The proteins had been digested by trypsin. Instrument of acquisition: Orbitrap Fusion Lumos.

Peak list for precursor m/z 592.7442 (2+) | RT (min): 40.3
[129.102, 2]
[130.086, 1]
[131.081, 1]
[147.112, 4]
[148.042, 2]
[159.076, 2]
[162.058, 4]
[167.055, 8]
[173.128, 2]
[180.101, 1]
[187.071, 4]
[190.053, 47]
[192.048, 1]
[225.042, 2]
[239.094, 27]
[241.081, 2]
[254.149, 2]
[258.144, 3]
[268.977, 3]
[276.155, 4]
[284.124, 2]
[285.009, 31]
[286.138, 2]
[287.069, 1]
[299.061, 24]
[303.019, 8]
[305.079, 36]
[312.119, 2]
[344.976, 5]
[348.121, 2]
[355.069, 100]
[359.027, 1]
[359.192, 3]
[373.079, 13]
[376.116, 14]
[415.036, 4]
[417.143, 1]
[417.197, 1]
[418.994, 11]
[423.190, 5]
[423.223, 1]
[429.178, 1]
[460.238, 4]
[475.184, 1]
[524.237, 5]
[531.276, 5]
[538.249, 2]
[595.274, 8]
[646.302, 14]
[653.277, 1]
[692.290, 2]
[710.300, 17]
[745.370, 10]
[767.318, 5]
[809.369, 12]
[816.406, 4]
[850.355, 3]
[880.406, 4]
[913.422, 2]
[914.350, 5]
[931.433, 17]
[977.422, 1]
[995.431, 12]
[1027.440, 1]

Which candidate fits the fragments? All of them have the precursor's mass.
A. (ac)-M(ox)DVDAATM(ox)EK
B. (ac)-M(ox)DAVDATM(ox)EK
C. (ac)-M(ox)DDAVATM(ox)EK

Candidate B.

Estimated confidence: secure, 99%
Matched peaks:
b1: 190.053
b2: 305.079
y6: 710.300
y9-64: 931.433
b3: 376.116
y6-64: 646.302
y7: 809.369
y9: 995.431
y7-64: 745.370
y5: 595.274
y4: 524.237
y5-64: 531.276
y3: 423.190
a1: 162.058
y4-64: 460.238
y1: 147.112
y8-64: 816.406
y8: 880.406
y2: 276.155
y2-18: 258.144
y3-64: 359.192
internal DAV: 286.138
b2-64: 241.081
b3-64: 312.119
y1-18: 129.102
a3: 348.121
y6-18: 692.290
y1-17: 130.086
b4: 475.184
y9-18: 977.422
b2-18: 287.069